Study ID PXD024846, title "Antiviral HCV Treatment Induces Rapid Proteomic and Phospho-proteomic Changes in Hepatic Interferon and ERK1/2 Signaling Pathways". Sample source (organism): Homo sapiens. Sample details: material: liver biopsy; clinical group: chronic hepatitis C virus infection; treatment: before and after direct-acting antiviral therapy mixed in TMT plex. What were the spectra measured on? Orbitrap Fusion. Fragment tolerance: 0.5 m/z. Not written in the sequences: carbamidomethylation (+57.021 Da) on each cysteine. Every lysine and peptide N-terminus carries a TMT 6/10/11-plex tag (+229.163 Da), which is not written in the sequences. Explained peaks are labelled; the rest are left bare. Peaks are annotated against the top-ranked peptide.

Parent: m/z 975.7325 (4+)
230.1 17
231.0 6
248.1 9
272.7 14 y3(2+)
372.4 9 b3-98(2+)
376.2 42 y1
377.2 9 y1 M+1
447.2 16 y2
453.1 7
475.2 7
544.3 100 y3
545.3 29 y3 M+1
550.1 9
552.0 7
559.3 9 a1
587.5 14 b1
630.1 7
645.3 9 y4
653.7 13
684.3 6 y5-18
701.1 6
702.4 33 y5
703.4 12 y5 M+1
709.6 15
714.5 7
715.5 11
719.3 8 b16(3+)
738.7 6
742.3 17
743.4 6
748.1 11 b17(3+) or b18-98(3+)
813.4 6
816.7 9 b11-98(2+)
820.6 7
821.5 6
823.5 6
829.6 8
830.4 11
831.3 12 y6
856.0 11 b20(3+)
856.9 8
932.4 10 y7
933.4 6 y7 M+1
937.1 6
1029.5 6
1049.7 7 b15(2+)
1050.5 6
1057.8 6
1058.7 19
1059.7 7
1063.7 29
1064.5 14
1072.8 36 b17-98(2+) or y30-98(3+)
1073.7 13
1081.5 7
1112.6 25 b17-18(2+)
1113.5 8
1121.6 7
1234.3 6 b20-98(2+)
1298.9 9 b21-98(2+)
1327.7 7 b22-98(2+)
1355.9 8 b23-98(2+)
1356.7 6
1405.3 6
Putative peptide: KSS[+79.9663]FNVSDVARPEAAGSPPEEGGCTEGTPAK - more likely than not; alternatively KS[+79.9663]SFNVSDVARPEAAGSPPEEGGCTEGTPAK - less likely
These differ only in where the modification sits.
Protein: Rho GTPase-activating protein 45 (ARHGAP45, Q92619)
Protein positions: 576-606
Species: Homo sapiens
Observed mass: 3898.901 Da